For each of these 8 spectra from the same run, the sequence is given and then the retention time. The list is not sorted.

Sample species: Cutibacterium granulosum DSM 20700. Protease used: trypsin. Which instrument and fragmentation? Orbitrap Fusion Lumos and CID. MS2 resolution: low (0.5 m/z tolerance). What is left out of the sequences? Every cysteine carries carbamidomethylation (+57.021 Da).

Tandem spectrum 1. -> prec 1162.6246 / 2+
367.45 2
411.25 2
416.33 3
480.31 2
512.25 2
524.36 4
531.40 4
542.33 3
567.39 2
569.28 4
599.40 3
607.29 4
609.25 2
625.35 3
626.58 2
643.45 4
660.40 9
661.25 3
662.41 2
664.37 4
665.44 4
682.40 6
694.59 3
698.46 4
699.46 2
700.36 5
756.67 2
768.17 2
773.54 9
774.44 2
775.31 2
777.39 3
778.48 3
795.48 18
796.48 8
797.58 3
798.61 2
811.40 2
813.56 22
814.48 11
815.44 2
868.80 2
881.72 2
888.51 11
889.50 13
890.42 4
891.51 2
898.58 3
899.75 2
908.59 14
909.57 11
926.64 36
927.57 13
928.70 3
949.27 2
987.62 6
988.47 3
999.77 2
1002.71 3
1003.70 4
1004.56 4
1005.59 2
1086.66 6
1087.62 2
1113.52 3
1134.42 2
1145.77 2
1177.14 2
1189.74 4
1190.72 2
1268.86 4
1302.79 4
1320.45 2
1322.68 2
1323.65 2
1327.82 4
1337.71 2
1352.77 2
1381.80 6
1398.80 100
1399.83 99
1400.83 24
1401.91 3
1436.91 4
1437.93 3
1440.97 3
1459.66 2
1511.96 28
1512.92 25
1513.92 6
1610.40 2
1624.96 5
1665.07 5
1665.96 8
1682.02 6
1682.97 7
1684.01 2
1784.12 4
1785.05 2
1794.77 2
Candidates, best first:
* EALDLTGLLPSQVVDIEDQLR - confident
Peaks accounted for: 411.25 b4-H2O | 416.33 y3 | 524.36 b5-H2O | 531.40 y4 | 542.33 b5 | 625.35 b6-H2O | 660.40 y5 | 661.25 y5 13C | 682.40 b7-H2O | 700.36 b7 | 773.54 y6 | 774.44 y6 13C | 795.48 b8-H2O | 813.56 b8 | 814.48 b8 13C | 888.51 y7 | 898.58 a9 | 908.59 b9-H2O | 926.64 b9 | 927.57 b9 13C | 987.62 y8 | 988.47 y8 13C | 1086.66 y9 | 1087.62 y9 13C | 1381.80 y12-NH3 | 1398.80 y12 | 1399.83 y12 13C | 1436.91 b14 | 1437.93 b14 13C | 1511.96 y13 | 1512.92 y13 13C | 1624.96 y14 | 1682.02 y15 | 1682.97 y15 13C
Retention time: 78.7 min

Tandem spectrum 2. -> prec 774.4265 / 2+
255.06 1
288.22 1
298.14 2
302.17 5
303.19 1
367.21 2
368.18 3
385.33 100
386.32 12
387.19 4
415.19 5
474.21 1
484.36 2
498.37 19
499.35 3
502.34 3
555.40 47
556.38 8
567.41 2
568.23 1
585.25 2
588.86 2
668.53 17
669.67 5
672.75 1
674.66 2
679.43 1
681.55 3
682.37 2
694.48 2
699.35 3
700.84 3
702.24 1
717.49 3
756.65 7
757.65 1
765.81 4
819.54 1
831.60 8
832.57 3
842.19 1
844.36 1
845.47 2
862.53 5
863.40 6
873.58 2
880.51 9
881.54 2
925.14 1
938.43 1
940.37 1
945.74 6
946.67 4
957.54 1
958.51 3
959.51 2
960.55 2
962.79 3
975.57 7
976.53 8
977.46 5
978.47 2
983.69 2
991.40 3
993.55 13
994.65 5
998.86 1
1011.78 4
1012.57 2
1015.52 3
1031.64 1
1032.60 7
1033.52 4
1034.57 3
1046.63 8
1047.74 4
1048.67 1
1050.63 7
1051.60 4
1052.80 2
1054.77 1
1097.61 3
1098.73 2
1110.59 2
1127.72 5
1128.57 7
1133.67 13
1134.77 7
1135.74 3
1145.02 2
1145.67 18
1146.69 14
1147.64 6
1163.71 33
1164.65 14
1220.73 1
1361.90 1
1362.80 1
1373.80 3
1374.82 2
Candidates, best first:
* SVDLSTNYLGLPLR - confident
Peaks accounted for: 302.17 b3 | 385.33 y3 | 386.32 y3 13C | 415.19 b4 | 498.37 y4 | 499.35 y4 13C | 502.34 b5 | 555.40 y5 | 556.38 y5 13C | 567.41 y10^2 | 668.53 y6 | 669.67 y6 13C | 681.55 y12^2 | 699.35 b7-H2O | 717.49 b7 | 831.60 y7 | 832.57 y7 13C | 862.53 b8-H2O | 863.40 b8-NH3 | 880.51 b8 | 881.54 b8 13C | 945.74 y8 | 946.67 y8 13C | 975.57 b9-H2O | 976.53 b9-NH3 | 977.46 b9-NH3 13C | 993.55 b9 | 994.65 b9 13C | 1032.60 b10-H2O | 1046.63 y9 | 1047.74 y9 13C | 1050.63 b10 | 1051.60 b10 13C | 1133.67 y10 | 1134.77 y10 13C | 1145.67 b11-H2O | 1146.69 b11-H2O 13C | 1163.71 b11 | 1164.65 b11 13C | 1373.80 b13 | 1374.82 b13 13C
Retention time: 65.9 min

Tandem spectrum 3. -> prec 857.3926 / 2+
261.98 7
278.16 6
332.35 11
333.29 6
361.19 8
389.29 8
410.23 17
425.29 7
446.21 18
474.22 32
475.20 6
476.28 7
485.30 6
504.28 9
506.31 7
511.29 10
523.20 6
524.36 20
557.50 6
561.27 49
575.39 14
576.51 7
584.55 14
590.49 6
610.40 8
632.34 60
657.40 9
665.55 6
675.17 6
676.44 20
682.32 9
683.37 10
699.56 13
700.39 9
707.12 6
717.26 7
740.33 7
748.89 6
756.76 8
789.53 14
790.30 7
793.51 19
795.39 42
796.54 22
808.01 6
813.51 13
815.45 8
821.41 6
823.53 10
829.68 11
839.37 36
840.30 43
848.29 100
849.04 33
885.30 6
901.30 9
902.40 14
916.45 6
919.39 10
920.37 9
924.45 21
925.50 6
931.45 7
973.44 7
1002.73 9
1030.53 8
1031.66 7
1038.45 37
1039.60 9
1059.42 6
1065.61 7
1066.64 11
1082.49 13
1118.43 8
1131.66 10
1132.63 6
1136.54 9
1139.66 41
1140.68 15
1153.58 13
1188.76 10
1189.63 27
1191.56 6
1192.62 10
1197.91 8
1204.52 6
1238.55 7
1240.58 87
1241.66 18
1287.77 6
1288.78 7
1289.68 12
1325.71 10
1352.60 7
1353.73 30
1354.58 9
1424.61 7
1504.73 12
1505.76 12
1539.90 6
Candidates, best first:
* GGM[Oxidation]VLTTNEYAGDVDR - confident
Peaks accounted for: 261.98 b3 | 361.19 b4 | 389.29 y3 | 446.21 a5 | 474.22 b5 | 475.20 b5 13C | 504.28 y4 | 561.27 y5 | 575.39 b6 | 576.51 b6 13C | 632.34 y6 | 676.44 b7 | 795.39 y7 | 796.54 y7 13C | 848.29 precursor-H2O^2 | 902.40 b9-NH3 | 919.39 b9 | 924.45 y8 | 925.50 y8 13C | 1038.45 y9 | 1039.60 y9 13C | 1065.61 b10-NH3 | 1082.49 b10 | 1136.54 b11-NH3 | 1139.66 y10 | 1140.68 y10 13C | 1153.58 b11 | 1192.62 b12-H2O | 1240.58 y11 | 1241.66 y11 13C | 1325.71 b13 | 1353.73 y12 | 1354.58 y12 13C | 1424.61 b14
Retention time: 35.4 min

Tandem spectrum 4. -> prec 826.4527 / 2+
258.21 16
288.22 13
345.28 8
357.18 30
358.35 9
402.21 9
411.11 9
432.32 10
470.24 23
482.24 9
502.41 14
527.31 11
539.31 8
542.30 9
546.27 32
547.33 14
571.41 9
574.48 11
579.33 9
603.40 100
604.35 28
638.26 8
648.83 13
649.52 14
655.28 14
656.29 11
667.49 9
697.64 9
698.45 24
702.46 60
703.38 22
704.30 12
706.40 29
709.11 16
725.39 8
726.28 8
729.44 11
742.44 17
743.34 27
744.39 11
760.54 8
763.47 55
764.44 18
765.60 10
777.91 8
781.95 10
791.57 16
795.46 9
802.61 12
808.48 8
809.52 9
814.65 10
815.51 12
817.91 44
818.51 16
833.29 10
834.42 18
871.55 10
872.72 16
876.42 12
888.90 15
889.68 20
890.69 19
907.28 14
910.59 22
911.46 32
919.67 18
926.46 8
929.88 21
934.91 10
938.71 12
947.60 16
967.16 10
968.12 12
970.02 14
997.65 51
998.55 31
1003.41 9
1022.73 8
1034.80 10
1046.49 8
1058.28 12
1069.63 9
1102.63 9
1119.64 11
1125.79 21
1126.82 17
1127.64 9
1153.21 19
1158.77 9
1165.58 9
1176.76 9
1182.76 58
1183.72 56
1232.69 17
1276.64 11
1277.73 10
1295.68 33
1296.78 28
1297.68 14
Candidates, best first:
* WAVLGQSFGGFTLLR - confident
Peaks accounted for: 258.21 b2 | 288.22 y2 | 357.18 b3 | 358.35 b3 13C | 470.24 b4 | 502.41 y4 | 527.31 b5 | 638.26 b6-NH3 | 649.52 y5 | 655.28 b6 | 706.40 y6 | 725.39 b7-NH3 | 742.44 b7 | 763.47 y7 | 764.44 y7 13C | 817.91 precursor-H2O^2 | 871.55 b8-H2O | 910.59 y8 | 997.65 y9 | 998.55 y9 13C | 1003.41 b10 | 1125.79 y10 | 1126.82 y10 13C | 1182.76 y11 | 1295.68 y12 | 1296.78 y12 13C
Retention time: 75.7 min

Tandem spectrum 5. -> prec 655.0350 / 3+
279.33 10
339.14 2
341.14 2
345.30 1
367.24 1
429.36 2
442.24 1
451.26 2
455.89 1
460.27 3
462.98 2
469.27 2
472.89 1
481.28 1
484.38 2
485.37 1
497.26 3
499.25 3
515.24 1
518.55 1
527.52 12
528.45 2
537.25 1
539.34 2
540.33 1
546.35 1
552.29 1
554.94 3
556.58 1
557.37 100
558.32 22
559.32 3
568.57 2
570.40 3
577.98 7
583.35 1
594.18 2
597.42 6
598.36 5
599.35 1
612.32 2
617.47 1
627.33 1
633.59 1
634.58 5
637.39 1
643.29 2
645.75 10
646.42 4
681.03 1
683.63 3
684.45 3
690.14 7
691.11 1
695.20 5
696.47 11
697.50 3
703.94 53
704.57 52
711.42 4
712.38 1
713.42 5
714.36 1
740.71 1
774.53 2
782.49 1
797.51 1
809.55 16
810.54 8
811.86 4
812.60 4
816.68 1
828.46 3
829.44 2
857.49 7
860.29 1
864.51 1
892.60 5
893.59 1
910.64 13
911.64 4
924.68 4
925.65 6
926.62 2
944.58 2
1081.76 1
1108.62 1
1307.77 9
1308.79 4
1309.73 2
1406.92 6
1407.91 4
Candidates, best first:
* LLGAELVLTPGADGVPGANAK - confident
Peaks accounted for: 279.33 y6^2 | 460.27 y5 | 527.52 y12^2 | 557.37 y6 | 558.32 y6 13C | 568.57 b12^2 | 577.98 y13^2 | 597.42 b6 | 634.58 y14^2 | 645.75 b14-H2O^2 | 696.47 b7 | 697.50 b7 13C | 703.94 b15^2 | 713.42 y8 | 714.36 y8 13C | 809.55 b8 | 810.54 b8 13C | 828.46 y9 | 829.44 y9 13C | 892.60 b9-H2O | 893.59 b9-H2O 13C | 910.64 b9 | 911.64 b9 13C | 925.65 y20^2 | 1307.77 b14 | 1308.79 b14 13C | 1406.92 b15 | 1407.91 b15 13C
Retention time: 64.2 min

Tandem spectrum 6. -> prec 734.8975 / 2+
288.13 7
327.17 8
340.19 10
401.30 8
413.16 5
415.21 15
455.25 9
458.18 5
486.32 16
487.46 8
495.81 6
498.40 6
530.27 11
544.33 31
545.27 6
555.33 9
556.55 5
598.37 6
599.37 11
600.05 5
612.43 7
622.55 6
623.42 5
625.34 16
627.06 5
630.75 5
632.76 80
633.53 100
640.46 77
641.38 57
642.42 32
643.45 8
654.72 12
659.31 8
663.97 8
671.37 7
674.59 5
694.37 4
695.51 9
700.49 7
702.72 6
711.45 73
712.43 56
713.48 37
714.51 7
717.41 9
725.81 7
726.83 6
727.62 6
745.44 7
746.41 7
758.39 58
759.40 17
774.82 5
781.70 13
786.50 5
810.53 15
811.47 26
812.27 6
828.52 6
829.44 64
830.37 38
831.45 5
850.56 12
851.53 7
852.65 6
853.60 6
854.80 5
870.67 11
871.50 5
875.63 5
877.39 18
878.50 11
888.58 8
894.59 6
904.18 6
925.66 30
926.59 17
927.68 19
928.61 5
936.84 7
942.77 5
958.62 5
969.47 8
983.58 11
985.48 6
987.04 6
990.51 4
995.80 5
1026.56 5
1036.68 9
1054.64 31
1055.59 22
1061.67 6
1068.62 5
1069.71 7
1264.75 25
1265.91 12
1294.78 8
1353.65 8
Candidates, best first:
* GM[Oxidation]PLEDVAPAALLR - confident
Peaks accounted for: 288.13 y2 | 401.30 y3 | 415.21 b4 | 455.25 y4-NH3 | 544.33 b5 | 545.27 b5 13C | 632.76 y12^2 | 640.46 y6 | 659.31 b6 | 711.45 y7 | 758.39 b7 | 759.40 b7 13C | 810.53 y8 | 811.47 b8-H2O | 829.44 b8 | 830.37 b8 13C | 925.66 y9 | 926.59 y9 13C | 1036.68 y10-H2O | 1054.64 y10 | 1055.59 y10 13C | 1068.62 b11 | 1264.75 y12 | 1265.91 y12 13C | 1294.78 b13
Retention time: 59.0 min

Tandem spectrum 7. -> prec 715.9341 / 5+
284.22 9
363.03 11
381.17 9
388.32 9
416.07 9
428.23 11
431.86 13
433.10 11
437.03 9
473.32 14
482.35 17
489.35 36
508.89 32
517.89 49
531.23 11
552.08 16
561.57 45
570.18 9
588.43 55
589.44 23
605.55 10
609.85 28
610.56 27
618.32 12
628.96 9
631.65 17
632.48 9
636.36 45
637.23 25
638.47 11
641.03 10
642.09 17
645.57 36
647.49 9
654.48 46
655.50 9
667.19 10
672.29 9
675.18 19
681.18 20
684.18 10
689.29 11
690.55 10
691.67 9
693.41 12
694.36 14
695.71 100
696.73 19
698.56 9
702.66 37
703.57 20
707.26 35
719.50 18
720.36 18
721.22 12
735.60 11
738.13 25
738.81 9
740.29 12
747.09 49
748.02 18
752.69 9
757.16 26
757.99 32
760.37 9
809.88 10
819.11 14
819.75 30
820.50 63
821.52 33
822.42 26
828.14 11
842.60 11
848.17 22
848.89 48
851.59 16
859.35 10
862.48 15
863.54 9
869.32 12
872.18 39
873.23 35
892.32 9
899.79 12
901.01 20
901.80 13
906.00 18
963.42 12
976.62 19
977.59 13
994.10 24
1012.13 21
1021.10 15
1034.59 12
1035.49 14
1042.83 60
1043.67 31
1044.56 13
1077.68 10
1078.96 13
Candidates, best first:
* GHKPSEPETASWNAPWGAGRPGWHLECSAMSGK - confident
Peaks accounted for: 431.86 b8^2 | 482.35 b9^2 | 517.89 b10^2 | 561.57 b11^2 | 618.32 b6-H2O | 636.36 b6 | 637.23 b6 13C | 654.48 b12^2 or b19^3 | 695.71 y19^3 | 740.29 y7 | 747.09 b14^2 | 757.99 b22^3 | 862.48 b8 | 863.54 b8 13C | 869.32 y8 | 872.18 y16^2 or y24^3 | 901.01 y17^2 | 963.42 b9 | 994.10 y18^2 | 1034.59 b10 | 1042.83 y19^2
Retention time: 43.6 min

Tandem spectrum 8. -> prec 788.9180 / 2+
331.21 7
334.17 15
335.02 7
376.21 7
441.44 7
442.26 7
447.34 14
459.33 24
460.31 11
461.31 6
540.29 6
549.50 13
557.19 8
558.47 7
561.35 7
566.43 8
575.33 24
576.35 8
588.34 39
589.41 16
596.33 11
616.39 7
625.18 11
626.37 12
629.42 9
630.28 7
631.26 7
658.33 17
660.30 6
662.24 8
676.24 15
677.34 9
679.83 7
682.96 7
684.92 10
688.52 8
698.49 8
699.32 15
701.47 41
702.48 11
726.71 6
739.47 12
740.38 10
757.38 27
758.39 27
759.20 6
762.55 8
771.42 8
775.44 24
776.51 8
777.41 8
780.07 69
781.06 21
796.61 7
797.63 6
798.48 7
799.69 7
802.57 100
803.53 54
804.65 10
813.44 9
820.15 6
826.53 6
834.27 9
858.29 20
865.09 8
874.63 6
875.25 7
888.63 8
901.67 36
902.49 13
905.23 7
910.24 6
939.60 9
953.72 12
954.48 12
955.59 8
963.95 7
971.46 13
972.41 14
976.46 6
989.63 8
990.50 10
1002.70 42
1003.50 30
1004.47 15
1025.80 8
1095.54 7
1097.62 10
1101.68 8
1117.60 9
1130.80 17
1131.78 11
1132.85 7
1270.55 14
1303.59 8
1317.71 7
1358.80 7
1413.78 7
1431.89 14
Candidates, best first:
* SMDLQTVTLEQALK - confident
Peaks accounted for: 331.21 y3 | 334.17 b3 | 441.44 y4-H2O | 447.34 b4 | 459.33 y4 | 575.33 b5 | 576.35 b5 13C | 588.34 y5 | 589.41 y5 13C | 658.33 b6-H2O | 676.24 b6 | 701.47 y6 | 702.48 y6 13C | 757.38 b7-H2O | 775.44 b7 | 776.51 b7 13C | 780.07 precursor-H2O^2 | 802.57 y7 | 803.53 y7 13C | 901.67 y8 | 902.49 y8 13C | 971.46 b9-H2O | 989.63 b9 | 1002.70 y9 | 1003.50 y9 13C | 1101.68 b10-NH3 | 1130.80 y10 | 1131.78 y10 13C | 1317.71 b12 | 1358.80 y12 | 1413.78 b13-NH3
Retention time: 61.0 min